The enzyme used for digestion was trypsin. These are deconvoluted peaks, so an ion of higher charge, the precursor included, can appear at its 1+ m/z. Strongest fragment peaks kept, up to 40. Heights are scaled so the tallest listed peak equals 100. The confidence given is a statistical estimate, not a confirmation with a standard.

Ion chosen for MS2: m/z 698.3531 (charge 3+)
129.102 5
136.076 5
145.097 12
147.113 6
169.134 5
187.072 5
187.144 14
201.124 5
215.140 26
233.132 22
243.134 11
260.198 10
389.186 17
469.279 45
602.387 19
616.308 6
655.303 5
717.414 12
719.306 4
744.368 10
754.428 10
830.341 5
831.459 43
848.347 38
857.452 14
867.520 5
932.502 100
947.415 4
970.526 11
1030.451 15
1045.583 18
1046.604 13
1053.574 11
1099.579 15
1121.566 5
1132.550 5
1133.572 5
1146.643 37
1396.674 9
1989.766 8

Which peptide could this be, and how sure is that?
M[Oxidation]IQASN[Deamidated]GEVTITNDGATILK
Posterior probability: 0.90
Competing matches: n/a

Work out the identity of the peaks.
y1 +K at 147.113, y2 +L at 260.198, y3++ +I at 187.144, y6 +GAT at 602.387, y7 +D at 717.414, y8 +N at 831.459, y9 +T at 932.502, y10 +I at 1045.583, y11 +T at 1146.643, b3 +M[Oxidation]IQ at 389.186, b7 at 719.306, b8 +E at 848.347, b9 +V at 947.415, y1-H2O at 129.102, b7-CH4SO at 655.303, b8-H2O at 830.341, b10-H2O at 1030.451, a2 at 233.132, GE internal at 187.072, VT internal at 201.124, TI internal at 215.140

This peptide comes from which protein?
T-complex protein 1 subunit delta (LOC118281587, A0A2H1V5C0, Spodoptera frugiperda), residues 53 to 72 (shared; other genes: 1).

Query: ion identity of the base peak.
The peak at m/z 932.502 comes from y9, that is, the last 9 residues (TNDGATILK), charge 1+.

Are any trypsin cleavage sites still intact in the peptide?
None were missed.

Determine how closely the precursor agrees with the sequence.
The deviation from the calculated m/z of 698.3525 is +0.8 ppm.